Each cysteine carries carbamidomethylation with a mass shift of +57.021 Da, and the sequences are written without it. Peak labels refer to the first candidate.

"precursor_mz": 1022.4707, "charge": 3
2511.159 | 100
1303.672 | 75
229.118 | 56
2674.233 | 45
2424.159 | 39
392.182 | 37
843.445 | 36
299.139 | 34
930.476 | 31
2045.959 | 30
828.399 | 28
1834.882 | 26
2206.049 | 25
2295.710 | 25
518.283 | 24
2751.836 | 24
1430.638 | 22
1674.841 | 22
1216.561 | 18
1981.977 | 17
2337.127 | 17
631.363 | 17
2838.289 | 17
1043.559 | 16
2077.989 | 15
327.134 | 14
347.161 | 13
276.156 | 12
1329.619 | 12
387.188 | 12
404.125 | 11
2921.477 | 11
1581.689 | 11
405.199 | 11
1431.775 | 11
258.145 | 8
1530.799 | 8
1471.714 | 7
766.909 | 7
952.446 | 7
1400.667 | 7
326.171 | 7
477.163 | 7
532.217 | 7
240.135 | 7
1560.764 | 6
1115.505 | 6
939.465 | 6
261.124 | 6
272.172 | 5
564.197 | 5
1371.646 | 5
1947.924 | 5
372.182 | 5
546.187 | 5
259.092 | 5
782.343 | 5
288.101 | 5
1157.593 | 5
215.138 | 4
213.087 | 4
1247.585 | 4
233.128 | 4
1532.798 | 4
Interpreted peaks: 276.156 [y2], 405.199 [y3], 518.283 [y4], 631.363 [y5], 843.445 [y7], 930.476 [y8], 1043.559 [y9], 1303.672 [y11], 1431.775 [y12], 1674.841 [y15], 1834.882 [y16], 2206.049 [y19], 2337.127 [y20], 2424.159 [y21], 2511.159 [y22], 2674.233 [y23], 229.118 [b2], 392.182 [b3], 258.145 [y2-H2O], 387.188 [y3-H2O], 1247.585 [y22-NH3 2+], 213.087 [int. PD], 233.128 [int. PY-CO], 259.092 [int. EE], 261.124 [int. PY], 299.139 [int. YY-CO], 326.171 [int. PDI], 327.134 [int. YY], 404.125 [int. CGGE], 477.163 [int. SMEE]
Plausible peptides:
#1 DIYYSSMEEICGGEKPYLSPDILEEK: very strong, 99%
Modified residues: only the fixed ones
Calculated monoisotopic mass: 3064.3933 Da
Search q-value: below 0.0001
Measured neutral mass: 3064.390 Da
Residues the ladder does not order: D1-I2, E8-I10, G12-E14, P16-Y17, P20-D21, E25-K26

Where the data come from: Sample from Rattus norvegicus. NGF-differentiated PC12 cells were lysed in 8 M urea, reduced, alkylated and digested with trypsin/Lys-C; phosphopeptides were enriched with TiO2. Nano-LC on a PepMap C18 column, 180 min gradient, Q Exactive, label-free quantification. Enzyme used for proteolysis: trypsin. The data come from Q Exactive.